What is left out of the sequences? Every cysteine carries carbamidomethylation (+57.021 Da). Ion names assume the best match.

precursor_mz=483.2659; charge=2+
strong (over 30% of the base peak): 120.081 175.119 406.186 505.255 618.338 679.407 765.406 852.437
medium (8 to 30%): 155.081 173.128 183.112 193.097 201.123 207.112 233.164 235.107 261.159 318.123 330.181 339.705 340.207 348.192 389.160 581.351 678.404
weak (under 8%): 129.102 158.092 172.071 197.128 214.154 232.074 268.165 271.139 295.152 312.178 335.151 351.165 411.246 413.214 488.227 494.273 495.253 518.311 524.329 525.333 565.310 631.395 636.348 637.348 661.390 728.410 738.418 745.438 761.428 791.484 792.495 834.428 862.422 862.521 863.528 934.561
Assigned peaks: 175.119 is y1, 335.151 is y2, 406.186 is y3, 505.255 is y4, 618.338 is y5, 765.406 is y6, 852.437 is y7, 201.123 is b2, 348.192 is b3, 158.092 is y1-NH3, 318.123 is y2-NH3, 389.160 is y3-NH3, 488.227 is y4-NH3, 834.428 is y7-H2O, 183.112 is b2-H2O, 330.181 is b3-H2O, 173.128 is a2, 207.112 is int. SF-CO, 232.074 is int. AC, 233.164 is int. FL-CO, 235.107 is int. SF, 261.159 is int. FL, 120.081 is Imm-F
Peptide: ISFLVACR
Posterior probability: 99%
Chemical formula: C43H72N12O11S | Theoretical neutral mass: 964.5164 Da | Backbone bonds with an ion: 7 of 7 | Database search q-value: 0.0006 | Order not fixed by the main ion series: none

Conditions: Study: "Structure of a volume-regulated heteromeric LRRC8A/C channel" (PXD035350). Species listed for the study: Homo sapiens and Mus musculus. Protease for the digest: trypsin. Instrument of acquisition: Orbitrap Exploris 480.